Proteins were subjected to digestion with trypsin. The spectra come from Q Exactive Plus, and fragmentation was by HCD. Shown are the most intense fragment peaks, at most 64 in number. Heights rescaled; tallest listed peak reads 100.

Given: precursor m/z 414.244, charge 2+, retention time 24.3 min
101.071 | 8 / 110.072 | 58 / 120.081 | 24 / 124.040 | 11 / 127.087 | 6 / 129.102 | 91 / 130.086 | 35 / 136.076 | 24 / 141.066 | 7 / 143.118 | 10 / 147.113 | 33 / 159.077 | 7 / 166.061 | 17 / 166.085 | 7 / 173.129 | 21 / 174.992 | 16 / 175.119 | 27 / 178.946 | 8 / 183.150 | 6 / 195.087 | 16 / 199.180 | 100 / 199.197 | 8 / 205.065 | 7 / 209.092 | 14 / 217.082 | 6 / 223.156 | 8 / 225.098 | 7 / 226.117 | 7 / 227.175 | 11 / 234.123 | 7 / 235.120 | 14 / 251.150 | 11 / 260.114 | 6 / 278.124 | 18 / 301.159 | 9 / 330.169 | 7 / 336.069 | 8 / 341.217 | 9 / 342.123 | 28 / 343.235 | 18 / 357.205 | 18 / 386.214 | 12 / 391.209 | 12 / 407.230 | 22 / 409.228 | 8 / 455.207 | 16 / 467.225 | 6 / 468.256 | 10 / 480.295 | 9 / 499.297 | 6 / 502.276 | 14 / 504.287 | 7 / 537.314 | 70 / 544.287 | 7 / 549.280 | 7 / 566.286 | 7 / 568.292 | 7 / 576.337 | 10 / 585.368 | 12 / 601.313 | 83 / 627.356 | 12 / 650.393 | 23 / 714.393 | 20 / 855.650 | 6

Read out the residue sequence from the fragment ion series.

For precursor m/z 414.244 and charge 2+: neutral mass 826.473 Da.

Take water plus a proton (19.018) as the start and read the y series from the C-terminus:
y1 147.113: +128.095 = K
y3 407.230: +260.117 = a gap (could be L/I + M(+15.99), or P + Y, in either order)
y4 544.287: +137.057 = H
y5 601.313: +57.026 = G
y6 714.393: +113.080 = L/I
Last y -> MH+ (whole peptide): 113.09 = L/I

Beginning at a proton (1.007), read the b ions from the N-terminus:
b2 227.175: +226.168 = tentatively L/I + L/I
b? 568.292: +341.117 = an unresolved gap
MH+ less water exceeds the last b ion by 241.18, corresponding to a gap (could be K + L/I, in either order)

b 568.292 plus y 407.230 differs from the neutral mass plus two protons by 147.03 = M(+15.99)
b 568.292 plus y 147.113 differs from the neutral mass plus two protons by 113.08 = L/I

Answer: the peptide is IIGHM(ox)LK, with calculated mass 826.473 Da. Caveat: nothing in these steps tells L from I.

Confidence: 0.99
Fragment matches:
mz,ion
110.07,immonium H
129.10,y1-H2O
130.09,y1-NH3
147.11,y1
199.18,a2
227.18,b2
301.16,y5^2
342.12,GHM(ox) internal
343.24,y3-CH4SO
407.23,y3
455.21,IGHM(ox) internal
480.30,y4-CH4SO
537.31,y5-CH4SO
544.29,y4
568.29,b5
601.31,y5
650.39,y6-CH4SO
714.39,y6